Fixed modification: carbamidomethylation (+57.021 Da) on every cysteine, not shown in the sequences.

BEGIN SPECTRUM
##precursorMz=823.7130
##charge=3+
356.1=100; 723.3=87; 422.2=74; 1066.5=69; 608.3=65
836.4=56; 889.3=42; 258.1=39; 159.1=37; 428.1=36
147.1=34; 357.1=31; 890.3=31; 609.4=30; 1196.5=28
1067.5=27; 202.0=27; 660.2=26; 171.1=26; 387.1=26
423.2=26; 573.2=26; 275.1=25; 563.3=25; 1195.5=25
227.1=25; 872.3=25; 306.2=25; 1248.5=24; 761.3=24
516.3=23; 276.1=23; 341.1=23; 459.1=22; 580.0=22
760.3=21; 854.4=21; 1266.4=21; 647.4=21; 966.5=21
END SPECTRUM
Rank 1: SNPEEFWAELAETELDWFQK (0.99)
Modifications: none | Molecular formula: C114H157N25O37 | Calculated monoisotopic mass: 2468.1172 Da | Backbone bonds with an ion: 10 of 19 | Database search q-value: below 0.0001 | Protein's organism: Trichodesmium erythraeum | Residues whose order the peaks leave open: S1-N2, P3-E4, E5-A11, T13-E14
Interpreted peaks:
m/z 147.1: y1 +K
m/z 275.1: y2 +Q
m/z 422.2: y3 +F
m/z 608.3: y4 +W
m/z 723.3: y5 +D
m/z 836.4: y6 +L
m/z 1066.5: y8 +TE
m/z 1195.5: y9 +E
m/z 202.0: b2 +SN
m/z 428.1: b4 +PE
m/z 258.1: y2-NH3
m/z 872.3: b7-H2O
m/z 159.1: imm(W)
m/z 423.2: y3 iso1
m/z 609.4: y4 iso1
m/z 1067.5: y8 iso1

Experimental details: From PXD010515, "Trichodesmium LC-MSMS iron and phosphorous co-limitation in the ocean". The sample was prepared from Trichodesmium erythraeum IMS101. The sample: strain: IMS101. Enzymatic digestion was performed using trypsin. For these measurements the instrument was Orbitrap Fusion. Fragment m/z values are accurate only to about 0.5.